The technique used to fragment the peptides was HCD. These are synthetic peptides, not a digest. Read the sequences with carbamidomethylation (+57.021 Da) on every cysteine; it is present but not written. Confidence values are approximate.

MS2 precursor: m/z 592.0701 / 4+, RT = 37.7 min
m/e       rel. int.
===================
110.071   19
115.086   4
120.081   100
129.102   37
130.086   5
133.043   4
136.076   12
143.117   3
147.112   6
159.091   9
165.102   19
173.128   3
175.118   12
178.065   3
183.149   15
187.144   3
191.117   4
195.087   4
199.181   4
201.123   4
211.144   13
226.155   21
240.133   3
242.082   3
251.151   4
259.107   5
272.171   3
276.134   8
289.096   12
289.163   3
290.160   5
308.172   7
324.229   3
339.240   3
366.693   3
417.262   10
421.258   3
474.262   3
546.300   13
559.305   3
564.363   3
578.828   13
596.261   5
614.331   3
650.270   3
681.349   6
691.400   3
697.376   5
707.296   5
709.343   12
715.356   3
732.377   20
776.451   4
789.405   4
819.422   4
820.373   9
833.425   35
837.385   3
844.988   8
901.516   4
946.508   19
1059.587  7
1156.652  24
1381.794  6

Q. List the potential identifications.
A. FQCQIHGLPKPLITWEKNR (confidence 0.99)

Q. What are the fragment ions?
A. 120.081 is imm F; 833.425 is y6+; 1156.652 is y9+; 226.155 is PK internal; 732.377 is y5+; 946.508 is y7+; 110.071 is imm H; 183.149 is LP-CO internal; 578.828 is y9++; 546.300 is y4+; 211.144 is LP internal; 175.118 is y1+; 289.096 is QC internal; 417.262 is y3+; 159.091 is imm W; 276.134 is b2+; 844.988 is y14++; 1059.587 is y8+; 308.172 is IHG internal; 1381.794 is y11+; 259.107 is b2-NH3+; 697.376 is y17+++; 901.516 is y15++; 251.151 is IH internal; 776.451 is y13++; 133.043 is imm C(cam); 195.087 is HG internal; 289.163 is y2+; 339.240 is LPK internal; 324.229 is PLI internal; 715.356 is y5-NH3+; 366.693 is y5++; 691.400 is y11++; 421.258 is IHGL internal

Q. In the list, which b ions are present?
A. b2.

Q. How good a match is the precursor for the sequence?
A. Using the theoretical m/z of 592.0704, one obtains an error of -0.5 ppm.

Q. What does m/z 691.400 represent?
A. That peak, m/z 691.400, is y11++: the last 11 residues (PKPLITWEKNR), charge 2+.

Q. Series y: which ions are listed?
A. y1, y2, y3, y4, y5, y6, y7, y8, y9, y11, y13, y14, y15 and y17.